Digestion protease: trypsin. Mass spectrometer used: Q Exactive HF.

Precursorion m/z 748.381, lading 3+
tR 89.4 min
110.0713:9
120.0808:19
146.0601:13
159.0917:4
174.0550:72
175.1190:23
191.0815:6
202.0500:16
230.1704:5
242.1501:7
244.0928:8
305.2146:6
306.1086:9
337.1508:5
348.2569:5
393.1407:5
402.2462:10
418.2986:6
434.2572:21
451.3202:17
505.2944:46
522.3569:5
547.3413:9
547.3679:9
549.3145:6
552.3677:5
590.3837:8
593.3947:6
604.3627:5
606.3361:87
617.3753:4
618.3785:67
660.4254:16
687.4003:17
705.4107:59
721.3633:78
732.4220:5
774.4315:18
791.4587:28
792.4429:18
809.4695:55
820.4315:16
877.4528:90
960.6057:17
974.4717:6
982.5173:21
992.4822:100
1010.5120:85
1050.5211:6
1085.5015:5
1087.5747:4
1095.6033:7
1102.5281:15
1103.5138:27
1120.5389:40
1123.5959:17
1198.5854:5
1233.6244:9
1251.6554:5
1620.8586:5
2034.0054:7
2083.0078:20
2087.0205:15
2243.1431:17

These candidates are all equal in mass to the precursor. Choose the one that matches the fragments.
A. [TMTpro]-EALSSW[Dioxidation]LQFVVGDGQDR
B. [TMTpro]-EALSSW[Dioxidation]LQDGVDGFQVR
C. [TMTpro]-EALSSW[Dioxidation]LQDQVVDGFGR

It is B, [TMTpro]-EALSSW[Dioxidation]LQDGVDGFQVR.

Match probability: 90%
Fragment ions:
m/z 175.1190: y1
m/z 402.2462: y3
m/z 549.3145: y4
m/z 606.3361: y5
m/z 721.3633: y6
m/z 820.4315: y7
m/z 877.4528: y8
m/z 992.4822: y9
m/z 1120.5389: y10
m/z 1233.6244: y11
m/z 434.2572: b1
m/z 505.2944: b2
m/z 618.3785: b3
m/z 705.4107: b4
m/z 792.4429: b5
m/z 1010.5120: b6
m/z 1123.5959: b7
m/z 1251.6554: b8
m/z 974.4717: y9-H2O
m/z 1102.5281: y10-H2O
m/z 1103.5138: y10-NH3
m/z 687.4003: b4-H2O
m/z 774.4315: b5-H2O
m/z 590.3837: a3
m/z 982.5173: a6
m/z 1095.6033: a7
m/z 242.1501: internal LQ
m/z 244.0928: internal QD
m/z 306.1086: internal SW[Dioxidation]
m/z 393.1407: internal SSW[Dioxidation]
m/z 120.0808: immonium F
m/z 159.0917: immonium W
m/z 305.2146: cleaved tag